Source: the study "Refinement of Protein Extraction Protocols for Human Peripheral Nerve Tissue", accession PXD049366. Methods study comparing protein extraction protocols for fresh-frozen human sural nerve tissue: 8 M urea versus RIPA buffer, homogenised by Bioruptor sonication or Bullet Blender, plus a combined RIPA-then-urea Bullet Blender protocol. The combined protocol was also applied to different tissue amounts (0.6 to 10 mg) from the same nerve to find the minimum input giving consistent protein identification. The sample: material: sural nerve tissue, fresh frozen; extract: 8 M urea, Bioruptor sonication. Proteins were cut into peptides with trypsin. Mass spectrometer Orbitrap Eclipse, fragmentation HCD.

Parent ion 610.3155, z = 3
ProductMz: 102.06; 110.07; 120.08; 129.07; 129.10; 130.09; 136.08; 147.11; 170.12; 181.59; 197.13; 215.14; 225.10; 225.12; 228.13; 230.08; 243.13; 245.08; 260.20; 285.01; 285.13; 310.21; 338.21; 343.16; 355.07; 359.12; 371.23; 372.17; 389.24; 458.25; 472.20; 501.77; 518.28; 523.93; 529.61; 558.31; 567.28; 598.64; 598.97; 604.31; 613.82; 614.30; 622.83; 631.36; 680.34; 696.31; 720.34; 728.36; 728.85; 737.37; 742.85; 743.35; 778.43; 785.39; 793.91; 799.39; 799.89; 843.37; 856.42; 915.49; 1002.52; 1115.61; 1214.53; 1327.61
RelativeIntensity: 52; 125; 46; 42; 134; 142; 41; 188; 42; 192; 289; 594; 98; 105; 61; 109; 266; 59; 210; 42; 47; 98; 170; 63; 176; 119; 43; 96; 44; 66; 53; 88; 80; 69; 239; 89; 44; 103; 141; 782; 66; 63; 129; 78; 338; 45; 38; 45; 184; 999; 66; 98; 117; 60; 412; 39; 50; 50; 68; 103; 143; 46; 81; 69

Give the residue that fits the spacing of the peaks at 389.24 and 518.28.
The peaks are 129.04 apart, matching glutamate (E) with residue mass 129.04.

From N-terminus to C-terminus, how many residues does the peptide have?
15 residues long.

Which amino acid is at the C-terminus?
Lysine, i.e. K.

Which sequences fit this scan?
1. ELINN[+0.9840]ELSHFLEEIK: 95%

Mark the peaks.
a1	102.06
immonium H	110.07
immonium F	120.08
y1-H2O	129.10
y1-NH3	130.09
y1	147.11
a2	215.14
int SH	225.10
b2-H2O	225.12
int IN	228.13
int NN[+0.9840]	230.08
b2	243.13
int N[+0.9840]E	245.08
y2	260.20
int HF	285.13
b3-H2O	338.21
int INN[+0.9840]	343.16
int NN[+0.9840]E	359.12
y3-H2O	371.23
y3	389.24
y7 2+	458.25
int INN[+0.9840]E	472.20
y8 2+	501.77
y4	518.28
y13 3+	529.61
y9 2+	558.31
b5-H2O	567.28
parent-H2O 3+	604.31
y10-H2O 2+	613.82
y10 2+	622.83
y5	631.36
y11 2+	680.34
y12-H2O 2+	728.36
y12-NH3 2+	728.85
y12 2+	737.37
y6	778.43
y13-NH3 2+	785.39
y13 2+	793.91
y7	915.49
y8	1002.52
y9	1115.61